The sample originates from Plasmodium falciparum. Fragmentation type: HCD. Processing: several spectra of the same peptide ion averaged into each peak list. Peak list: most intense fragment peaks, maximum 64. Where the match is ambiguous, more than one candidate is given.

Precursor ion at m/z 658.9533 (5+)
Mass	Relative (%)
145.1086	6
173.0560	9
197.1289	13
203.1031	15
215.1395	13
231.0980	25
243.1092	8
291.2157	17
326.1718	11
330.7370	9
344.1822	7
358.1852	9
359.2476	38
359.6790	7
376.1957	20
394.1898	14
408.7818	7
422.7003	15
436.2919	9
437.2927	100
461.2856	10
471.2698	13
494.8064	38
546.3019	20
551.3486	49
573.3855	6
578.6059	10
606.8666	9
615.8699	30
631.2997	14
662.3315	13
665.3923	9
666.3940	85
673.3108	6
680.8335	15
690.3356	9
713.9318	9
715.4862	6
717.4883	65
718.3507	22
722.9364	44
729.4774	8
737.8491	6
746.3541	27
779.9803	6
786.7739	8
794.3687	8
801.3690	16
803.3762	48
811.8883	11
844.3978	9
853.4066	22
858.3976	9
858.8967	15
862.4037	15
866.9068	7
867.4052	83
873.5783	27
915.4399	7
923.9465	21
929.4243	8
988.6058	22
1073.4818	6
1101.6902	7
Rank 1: (itraq4)-GSSLGDGSGAGDRVMNQLLTEIDGVGPK(itraq4)K(itraq4), 0.99
Calculated monoisotopic mass: 3289.7302 Da
Cleavages seen: 20 of 28
Order not shown by the fragments: G1-S3, L4-G5, D6-G7, S8-G9, G11-R13, P27-K28
Matched peaks: y(1) 291.2157, y(3)^2+ 330.7370, y(4) 717.4883, y(4)^2+ 359.2476, y(5)^2+ 408.7818, y(6) 873.5783, y(6)^2+ 437.2927, y(7) 988.6058, y(7)^2+ 494.8064, y(8) 1101.6902, y(8)^2+ 551.3486, y(9)^2+ 615.8699, y(10)^2+ 666.3940, y(11)^2+ 722.9364, y(19)^3+ 786.7739, b(3) 376.1957, b(5) 546.3019, b(7) 718.3507, b(9) 862.4037, b(13)^2+ 631.2997, b(14)^2+ 680.8335, b(15)^2+ 746.3541, b(16)^2+ 803.3762, b(17)^2+ 867.4052, b(18)^2+ 923.9465, y(9)-H2O^2+ 606.8666, y(11)-H2O^2+ 713.9318, b(3)-H2O 358.1852, b(4)-H2O 471.2698, b(9)-H2O 844.3978, b(10)-H2O 915.4399, b(16)-H2O^2+ 794.3687, b(17)-H2O^2+ 858.3976, b(17)-NH3^2+ 858.8967, internal GD 173.0560, internal LT-H2O 197.1289, internal TE-CO 203.1031, internal LT 215.1395, internal TE 231.0980, internal NQ 243.1092, internal LTE-H2O 326.1718, internal LTE 344.1822, tag ion 145.1086